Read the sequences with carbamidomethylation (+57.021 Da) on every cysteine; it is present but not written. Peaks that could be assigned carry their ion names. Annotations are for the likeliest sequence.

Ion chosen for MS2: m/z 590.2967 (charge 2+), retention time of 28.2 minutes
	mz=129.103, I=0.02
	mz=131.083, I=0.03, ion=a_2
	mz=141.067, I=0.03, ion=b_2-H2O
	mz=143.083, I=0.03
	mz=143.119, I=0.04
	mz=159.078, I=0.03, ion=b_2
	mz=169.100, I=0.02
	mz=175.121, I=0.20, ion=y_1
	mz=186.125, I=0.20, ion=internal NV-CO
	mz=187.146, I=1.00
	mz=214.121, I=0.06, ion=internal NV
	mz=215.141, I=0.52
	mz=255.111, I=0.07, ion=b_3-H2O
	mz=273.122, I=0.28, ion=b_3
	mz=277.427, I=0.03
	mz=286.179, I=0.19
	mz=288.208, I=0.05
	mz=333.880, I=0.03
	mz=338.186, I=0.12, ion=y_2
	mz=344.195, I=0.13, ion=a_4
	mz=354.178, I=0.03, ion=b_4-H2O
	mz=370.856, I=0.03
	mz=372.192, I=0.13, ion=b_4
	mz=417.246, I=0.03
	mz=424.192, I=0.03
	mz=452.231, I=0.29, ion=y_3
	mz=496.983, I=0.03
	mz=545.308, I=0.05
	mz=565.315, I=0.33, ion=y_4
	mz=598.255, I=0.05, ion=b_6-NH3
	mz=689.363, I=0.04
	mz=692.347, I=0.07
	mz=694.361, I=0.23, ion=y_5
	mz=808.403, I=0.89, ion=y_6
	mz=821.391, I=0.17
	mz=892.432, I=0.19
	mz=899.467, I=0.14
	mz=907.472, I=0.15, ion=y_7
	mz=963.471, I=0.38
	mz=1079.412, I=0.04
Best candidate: GTNVNQ[+0.9840]LNYR, almost certain
Modified residues: deamidation on Q6; Theoretical neutral mass: 1178.5680 Da; Precursor error: +9.2 ppm; Intensity explained: 51%; Order not shown by the fragments: G1-T2

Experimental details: Organism of origin: Homo sapiens. Cleaved with trypsin. MS/MS fragmentation: HCD.